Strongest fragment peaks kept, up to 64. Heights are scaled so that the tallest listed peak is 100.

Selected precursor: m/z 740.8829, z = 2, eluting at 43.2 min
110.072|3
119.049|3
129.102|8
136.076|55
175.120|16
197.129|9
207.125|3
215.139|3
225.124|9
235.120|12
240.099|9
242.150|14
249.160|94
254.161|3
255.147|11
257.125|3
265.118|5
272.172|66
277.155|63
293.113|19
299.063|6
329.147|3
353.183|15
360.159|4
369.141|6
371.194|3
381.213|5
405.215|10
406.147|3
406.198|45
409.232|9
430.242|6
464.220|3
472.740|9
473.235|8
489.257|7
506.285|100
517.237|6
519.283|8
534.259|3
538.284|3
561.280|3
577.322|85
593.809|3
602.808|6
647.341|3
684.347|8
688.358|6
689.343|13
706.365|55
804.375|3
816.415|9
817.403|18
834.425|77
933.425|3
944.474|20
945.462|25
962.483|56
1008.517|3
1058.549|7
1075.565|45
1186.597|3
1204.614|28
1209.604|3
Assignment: LYQ(+0.98)LQQEAPHPR (99%)
Elemental formula: C66H101N19O20
Calculated monoisotopic mass: 1479.7470 Da
Mass error: +2.8 ppm
Explained intensity: 90%
Backbone bonds with an ion: 11 of 11
Taxon: Homo sapiens
Annotated peaks: 506.285 y4 | 249.160 a2 | 577.322 y5 | 834.425 y7 | 272.172 y2 | 277.155 b2 | 962.483 y8 | 706.365 y6 | 136.076 immonium Y | 406.198 b3 | 1075.565 y9 | 1204.614 y10 | 945.462 y8-17 | 944.474 y8-18 | 293.113 internal-YQ(+0.98) | 817.403 y7-17 | 175.120 y1 | 242.150 internal-LQ | 689.343 y6-17 | 235.120 internal-PH | 255.147 y2-17 | 816.415 y7-18 | 409.232 y3 | 472.740 y8-18^2 | 684.347 y11^2 | 519.283 b4 | 473.235 y8-17^2 | 489.257 y4-17 | 1058.549 y9-17 | 688.358 y6-18 | 602.808 y10^2 | 265.118 internal-YQ(+0.98)-28 | 329.147 internal-QEA | 647.341 b5 | 371.194 internal-Q(+0.98)LQ | 534.259 internal-YQ(+0.98)LQ | 207.125 internal-PH-28 | 1186.597 y10-18 | 257.125 internal-QQ | 593.809 y10-18^2 | 538.284 y9^2 | 110.072 immonium H | 254.161 y2-18

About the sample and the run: The origin of the sample is Homo sapiens. Fragmented using HCD.